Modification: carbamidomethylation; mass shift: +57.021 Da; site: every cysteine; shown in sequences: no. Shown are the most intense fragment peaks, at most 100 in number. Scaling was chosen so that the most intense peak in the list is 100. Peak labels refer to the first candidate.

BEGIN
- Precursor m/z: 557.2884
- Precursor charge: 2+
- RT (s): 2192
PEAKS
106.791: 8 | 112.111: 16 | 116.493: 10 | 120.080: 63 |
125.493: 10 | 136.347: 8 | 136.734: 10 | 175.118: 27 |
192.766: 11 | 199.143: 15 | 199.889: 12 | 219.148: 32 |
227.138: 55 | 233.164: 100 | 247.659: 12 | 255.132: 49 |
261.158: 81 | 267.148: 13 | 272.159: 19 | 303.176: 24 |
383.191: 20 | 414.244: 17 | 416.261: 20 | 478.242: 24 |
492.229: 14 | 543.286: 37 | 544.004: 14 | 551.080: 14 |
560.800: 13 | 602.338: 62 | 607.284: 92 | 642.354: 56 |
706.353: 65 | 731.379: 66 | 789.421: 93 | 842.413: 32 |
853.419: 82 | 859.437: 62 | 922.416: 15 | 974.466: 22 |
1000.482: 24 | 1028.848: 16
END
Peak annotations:
233.164 a(2)
789.421 y(7)-CH4SO
607.284 y(5)
853.419 y(7)
261.158 b(2)
706.353 y(6)
120.080 immonium F
642.354 y(6)-CH4SO
543.286 y(5)-CH4SO
175.118 y(1)
478.242 y(4)
1000.482 y(8)
414.244 y(4)-CH4SO
492.229 y(8)-NH3^2
Proposed sequence: LFFVEVM(ox)GR
Confidence: high
Elemental formula: C52H80N12O13S
Matched intensity: 54%
Bonds covered: 6 of 8
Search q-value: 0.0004
Species: Flavobacterium johnsoniae
Precursor neutral mass: 1112.562 Da
Residues the ladder does not order: V6-G8

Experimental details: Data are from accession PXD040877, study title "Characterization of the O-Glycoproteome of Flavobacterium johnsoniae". Organism of origin: Flavobacterium johnsoniae UW101. Conditions of this sample: strain: UW101; material: soluble fraction; extract: SDS-PAGE gel bands, trypsin digest. Peptides were generated by digestion with trypsin. Instrument used: Orbitrap Fusion Lumos.